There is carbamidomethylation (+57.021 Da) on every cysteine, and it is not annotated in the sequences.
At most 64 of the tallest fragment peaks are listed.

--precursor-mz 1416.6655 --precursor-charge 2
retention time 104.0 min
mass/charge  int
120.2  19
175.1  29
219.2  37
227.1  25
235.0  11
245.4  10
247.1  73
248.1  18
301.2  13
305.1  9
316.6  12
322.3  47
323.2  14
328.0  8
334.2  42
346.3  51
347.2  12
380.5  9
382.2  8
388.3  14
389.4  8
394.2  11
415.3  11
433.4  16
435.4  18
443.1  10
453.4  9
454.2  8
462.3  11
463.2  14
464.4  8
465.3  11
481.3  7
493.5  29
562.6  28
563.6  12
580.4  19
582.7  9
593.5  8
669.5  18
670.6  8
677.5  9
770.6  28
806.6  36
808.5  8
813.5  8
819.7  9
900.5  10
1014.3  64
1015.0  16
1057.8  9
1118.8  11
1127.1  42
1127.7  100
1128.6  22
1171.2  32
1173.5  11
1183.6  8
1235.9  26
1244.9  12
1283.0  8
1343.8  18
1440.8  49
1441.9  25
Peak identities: y1 +R 175.1, y2 +F 322.3, y3 +I 435.4, y4 +F 582.7, y5 +S 669.5, y6 +T 770.6, y9 +STV 1057.8, y12 +GND 1343.8, y13 +P 1440.8, y18^2 1014.3, y20^2 +PE 1127.1, b2 +FV 247.1, b3 +V 346.3, b4 +F 493.5, b5 +S 580.4, b6 +P 677.5, b7 +E 806.6, b5-H2O 562.6, a2 219.2, a4 465.3, b5-H2O M+1 563.6, y5 M+1 670.6, y13 M+1 1441.9
Call: FVVFSPEPAECEPGNDSTVTSFIFR (very strong)
PTMs: only the fixed ones
Precursor error: +1.8 ppm
Explained intensity: 52%
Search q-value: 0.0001
From protein: prephenate dehydratase (TK0001_6182, A0A2N9AZJ7)
Position in protein: 175-199
Organism: Methylorubrum extorquens
Observed mass: 2831.316 Da
Residues the ladder does not order: F1-V2, P8-E12, G14-D16, S17-V19

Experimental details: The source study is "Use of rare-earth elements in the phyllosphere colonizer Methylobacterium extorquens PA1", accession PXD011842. Organism(s): Methylorubrum extorquens PA1. The sample: strain: PA1; material: bacterial cells. The proteins had been digested by trypsin. Fragmentation: HCD; instrument: Orbitrap Fusion. Fragment tolerance: 0.5 m/z.